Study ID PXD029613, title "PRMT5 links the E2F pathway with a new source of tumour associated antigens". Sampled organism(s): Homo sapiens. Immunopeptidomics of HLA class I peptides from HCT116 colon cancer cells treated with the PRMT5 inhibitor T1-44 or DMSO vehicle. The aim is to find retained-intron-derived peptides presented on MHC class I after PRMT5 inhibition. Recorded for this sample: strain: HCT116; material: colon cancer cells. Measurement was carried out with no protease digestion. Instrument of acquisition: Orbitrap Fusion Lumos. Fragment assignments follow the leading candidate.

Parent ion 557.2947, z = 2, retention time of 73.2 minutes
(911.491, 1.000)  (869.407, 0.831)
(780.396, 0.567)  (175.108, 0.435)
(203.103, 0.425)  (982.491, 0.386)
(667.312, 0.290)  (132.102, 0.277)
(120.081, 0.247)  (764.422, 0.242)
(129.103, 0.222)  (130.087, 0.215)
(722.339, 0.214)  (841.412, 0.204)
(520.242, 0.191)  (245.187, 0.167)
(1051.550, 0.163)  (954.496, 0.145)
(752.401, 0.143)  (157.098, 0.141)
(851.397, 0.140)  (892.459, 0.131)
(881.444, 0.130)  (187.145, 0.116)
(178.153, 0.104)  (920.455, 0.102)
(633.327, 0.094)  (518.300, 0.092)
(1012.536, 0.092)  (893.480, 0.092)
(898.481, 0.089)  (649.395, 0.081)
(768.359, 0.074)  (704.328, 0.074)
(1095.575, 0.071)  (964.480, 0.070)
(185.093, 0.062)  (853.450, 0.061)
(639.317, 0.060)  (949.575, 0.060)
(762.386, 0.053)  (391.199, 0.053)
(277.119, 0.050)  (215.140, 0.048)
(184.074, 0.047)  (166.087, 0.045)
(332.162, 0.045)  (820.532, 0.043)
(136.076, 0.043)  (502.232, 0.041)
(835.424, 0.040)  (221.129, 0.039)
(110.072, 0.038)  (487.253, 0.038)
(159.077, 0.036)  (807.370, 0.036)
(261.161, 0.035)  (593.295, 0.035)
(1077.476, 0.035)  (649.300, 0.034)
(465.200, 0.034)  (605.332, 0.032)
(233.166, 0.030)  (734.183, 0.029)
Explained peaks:
  132.102 y1 +L
  245.187 y2 +L
  649.395 y5 +KEF
  764.422 y6 +D
  911.491 y7 +F
  1012.536 y8 +T
  203.103 b2 +TT
  465.200 b4 +FD
  593.295 b5 +K
  722.339 b6 +E
  869.407 b7 +F
  982.491 b8 +L
  893.480 y7-H2O
  185.093 b2-H2O
  332.162 b3-H2O
  704.328 b6-H2O
  851.397 b7-H2O
  964.480 b8-H2O
  175.108 a2
  841.412 a7
  954.496 a8
  233.166 int(FL-CO)
  261.161 int(FL)
  277.119 int(EF)
  391.199 int(FDK)
  518.300 int(KEFL)
  520.242 int(FDKE)
  120.081 imm F
Assignment: TTFDKEFLL
P(correct): 99%
Elemental formula: C53H80N10O16
Monoisotopic mass: 1112.5754 Da
Error: -0.5 ppm
Organism: Homo sapiens